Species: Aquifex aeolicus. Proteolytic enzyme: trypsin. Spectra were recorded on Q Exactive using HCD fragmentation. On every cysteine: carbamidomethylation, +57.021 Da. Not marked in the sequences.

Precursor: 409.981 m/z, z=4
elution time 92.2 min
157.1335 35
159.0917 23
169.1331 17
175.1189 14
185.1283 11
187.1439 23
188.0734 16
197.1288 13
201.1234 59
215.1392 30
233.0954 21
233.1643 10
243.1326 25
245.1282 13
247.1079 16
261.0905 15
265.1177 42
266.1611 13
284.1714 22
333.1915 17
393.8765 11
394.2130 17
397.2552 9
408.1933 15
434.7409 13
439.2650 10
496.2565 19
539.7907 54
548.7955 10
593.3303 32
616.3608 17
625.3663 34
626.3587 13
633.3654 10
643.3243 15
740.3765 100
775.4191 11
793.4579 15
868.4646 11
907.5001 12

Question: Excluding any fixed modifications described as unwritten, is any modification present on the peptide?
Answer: Nope.

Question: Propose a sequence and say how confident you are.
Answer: IEYPVKNPADLLHK
Reliability: near certain, 99%
Close rivals: none close

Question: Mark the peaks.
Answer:
625.3663 y5
215.1392 a2
243.1326 b2
284.1714 y2
616.3608 y11(2+)
793.4579 y7
266.1611 y2-H2O
907.5001 y8
397.2552 y3
Looks chimeric with: MEVKPFYWK/3 at m/z 409.88, with b2 261.0905, y2 333.1915, y3 496.2565, y4 643.3243, y5 740.3765, y6 868.4646